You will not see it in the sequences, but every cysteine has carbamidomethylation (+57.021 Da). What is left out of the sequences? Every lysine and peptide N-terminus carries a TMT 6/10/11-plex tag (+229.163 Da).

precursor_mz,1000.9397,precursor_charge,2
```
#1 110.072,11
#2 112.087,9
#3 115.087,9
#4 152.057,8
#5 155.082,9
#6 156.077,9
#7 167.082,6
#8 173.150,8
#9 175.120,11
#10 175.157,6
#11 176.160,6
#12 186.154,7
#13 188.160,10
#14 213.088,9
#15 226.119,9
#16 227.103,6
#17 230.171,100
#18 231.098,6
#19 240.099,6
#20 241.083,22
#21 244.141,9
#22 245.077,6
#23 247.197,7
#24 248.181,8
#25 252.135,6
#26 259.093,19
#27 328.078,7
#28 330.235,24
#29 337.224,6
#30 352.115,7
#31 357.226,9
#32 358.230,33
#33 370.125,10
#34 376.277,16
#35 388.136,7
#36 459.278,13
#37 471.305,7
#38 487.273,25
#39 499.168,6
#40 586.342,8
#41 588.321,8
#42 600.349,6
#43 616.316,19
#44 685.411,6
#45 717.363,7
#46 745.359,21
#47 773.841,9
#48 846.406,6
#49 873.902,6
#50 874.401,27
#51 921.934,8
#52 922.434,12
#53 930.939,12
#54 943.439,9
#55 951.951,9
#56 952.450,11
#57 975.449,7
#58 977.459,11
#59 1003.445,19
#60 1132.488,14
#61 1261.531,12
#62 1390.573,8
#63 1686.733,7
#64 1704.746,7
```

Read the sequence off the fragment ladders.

The neutral mass of the precursor (m/z 1000.9397, 2+) is 1999.865 Da.

Here is the b series, read from the N-terminus and starting from a proton (1.007):
b1 358.230: +357.223 = Q with the terminal +229.16
b2 487.273: +129.043 = E
b3 616.316: +129.043 = E
b4 745.359: +129.043 = E
b5 874.401: +129.042 = E
b6 1003.445: +129.044 = E
b7 1132.488: +129.043 = E
b8 1261.531: +129.043 = E
b9 1390.573: +129.042 = E
Remaining mass between the last b ion and MH+ - H2O: 592.29 = a gap (residues unknown)

These singly charged ions give only part of the sequence: QEEEEEEEE[592.29 Da].

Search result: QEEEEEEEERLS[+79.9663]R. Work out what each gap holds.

- RLS[+79.9663]R: calculated 592.285, observed 592.29
Peptide mass: 1999.857 Da (calculated).

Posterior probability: 99%
Interpreted peaks: y1 +R = 175.12 | b1 +Q = 358.23 | b2 +E = 487.27 | b3 +E = 616.32 | b4 +E = 745.36 | b5 +E = 874.40 | b6 +E = 1003.45 | b7 +E = 1132.49 | b8 +E = 1261.53 | b9 +E = 1390.57 | b10^2 +R = 773.84 | y2-H3PO4 = 244.14 | y3-H3PO4 = 357.23 | a1 = 330.24 | a2 = 459.28 | a3 = 588.32 | a4 = 717.36 | a5 = 846.41 | a6 = 975.45 | prec-H3PO4^2 = 951.95 | internal EEE-H2O = 370.13 | internal EEE = 388.14 | imm R-NH3 = 112.09 | intact tag = 230.17 | prec-H3PO4^2 isotope = 952.45